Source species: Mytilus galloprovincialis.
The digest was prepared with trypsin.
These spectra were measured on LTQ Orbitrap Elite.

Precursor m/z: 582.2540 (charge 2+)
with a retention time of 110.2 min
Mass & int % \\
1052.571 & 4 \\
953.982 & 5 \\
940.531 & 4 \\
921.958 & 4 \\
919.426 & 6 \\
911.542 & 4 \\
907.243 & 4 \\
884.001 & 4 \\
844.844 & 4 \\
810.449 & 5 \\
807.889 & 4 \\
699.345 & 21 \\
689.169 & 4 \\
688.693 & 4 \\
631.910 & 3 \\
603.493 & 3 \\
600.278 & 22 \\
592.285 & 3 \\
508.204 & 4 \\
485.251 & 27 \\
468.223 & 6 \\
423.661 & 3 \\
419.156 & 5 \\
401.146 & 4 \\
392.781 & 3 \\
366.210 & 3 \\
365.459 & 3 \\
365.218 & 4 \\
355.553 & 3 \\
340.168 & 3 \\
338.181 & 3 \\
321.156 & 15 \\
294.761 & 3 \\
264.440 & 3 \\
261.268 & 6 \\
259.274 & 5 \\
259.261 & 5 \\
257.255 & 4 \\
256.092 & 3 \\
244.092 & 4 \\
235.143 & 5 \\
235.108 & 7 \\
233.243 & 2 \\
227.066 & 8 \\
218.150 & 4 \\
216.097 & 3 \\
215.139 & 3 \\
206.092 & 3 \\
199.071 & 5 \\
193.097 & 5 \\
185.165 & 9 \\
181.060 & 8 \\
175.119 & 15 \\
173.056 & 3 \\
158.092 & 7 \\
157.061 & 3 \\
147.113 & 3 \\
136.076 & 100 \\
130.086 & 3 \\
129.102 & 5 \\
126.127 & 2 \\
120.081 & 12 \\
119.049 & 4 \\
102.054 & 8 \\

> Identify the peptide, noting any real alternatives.
1. EDGYVDFYR: confident

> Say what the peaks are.
175.119: y1, 338.181: y2, 485.251: y3, 600.278: y4, 699.345: y5, 919.426: y7, 158.092: y1-NH3, 321.156: y2-NH3, 468.223: y3-NH3, 227.066: b2-H2O, 102.054: a1, 173.056: internal DG, 120.081: F immonium, 136.076: Y immonium

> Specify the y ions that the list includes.
y1, y2, y3, y4, y5 and y7.

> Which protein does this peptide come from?
Fibrinogen-related protein (FREP_G1.8, E5KXF1), residues 99 to 107.

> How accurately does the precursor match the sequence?
By calculation the m/z is 582.2538, which means an error of +0.3 ppm.

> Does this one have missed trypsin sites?
None.